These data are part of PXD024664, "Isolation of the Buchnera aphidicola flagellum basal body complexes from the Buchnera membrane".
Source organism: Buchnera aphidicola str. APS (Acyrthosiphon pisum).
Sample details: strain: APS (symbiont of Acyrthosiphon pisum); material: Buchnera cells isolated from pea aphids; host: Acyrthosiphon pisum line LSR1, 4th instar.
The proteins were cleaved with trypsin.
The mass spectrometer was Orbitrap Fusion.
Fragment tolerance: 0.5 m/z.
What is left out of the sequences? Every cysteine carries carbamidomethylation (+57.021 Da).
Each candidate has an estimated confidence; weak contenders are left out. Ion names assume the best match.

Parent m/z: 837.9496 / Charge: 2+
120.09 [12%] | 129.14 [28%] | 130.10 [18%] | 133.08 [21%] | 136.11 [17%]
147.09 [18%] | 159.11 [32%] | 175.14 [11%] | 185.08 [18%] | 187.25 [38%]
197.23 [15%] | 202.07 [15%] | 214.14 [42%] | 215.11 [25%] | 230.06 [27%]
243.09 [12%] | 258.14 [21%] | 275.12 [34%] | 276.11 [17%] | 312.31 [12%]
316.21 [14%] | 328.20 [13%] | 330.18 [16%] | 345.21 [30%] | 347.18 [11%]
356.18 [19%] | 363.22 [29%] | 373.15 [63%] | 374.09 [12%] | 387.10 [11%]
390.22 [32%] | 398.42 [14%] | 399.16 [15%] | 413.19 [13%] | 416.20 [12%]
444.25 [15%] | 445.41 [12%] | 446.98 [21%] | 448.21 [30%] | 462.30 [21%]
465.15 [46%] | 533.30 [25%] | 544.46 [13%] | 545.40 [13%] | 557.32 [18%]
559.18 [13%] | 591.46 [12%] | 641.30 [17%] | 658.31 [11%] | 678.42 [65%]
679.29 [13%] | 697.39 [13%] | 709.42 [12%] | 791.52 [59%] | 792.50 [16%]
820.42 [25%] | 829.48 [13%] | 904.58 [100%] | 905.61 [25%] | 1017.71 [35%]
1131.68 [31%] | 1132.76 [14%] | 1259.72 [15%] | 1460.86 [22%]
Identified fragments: y1-H2O at 129.14, y1 at 147.09, a2 at 187.25, b2-H2O at 197.23, y2-H2O at 258.14, y3-H2O at 345.21, y3 at 363.22, b4-H2O at 398.42, b4-NH3 at 399.16, b4 at 416.20, y4 at 462.30, b5 at 544.46, y5 at 591.46, b6-NH3 at 641.30, b6 at 658.31, y6 at 678.42, y6 isotope at 679.29, y7 at 791.52, y7 isotope at 792.50, y8 at 904.58, y8 isotope at 905.61, y9 at 1017.71, y10 at 1131.68, y10 isotope at 1132.76, y11 at 1259.72, y13 at 1460.86
Likeliest peptide: ITSNQNIIISEVSEK
How sure: 0.99
Modified residues: none; Chemical formula: C71H123N19O27; Monoisotopic mass: 1673.8836 Da; Mass error: +0.6 ppm; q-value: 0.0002; Stretches of unproven order: I1-T2, S3-N4, S13-E14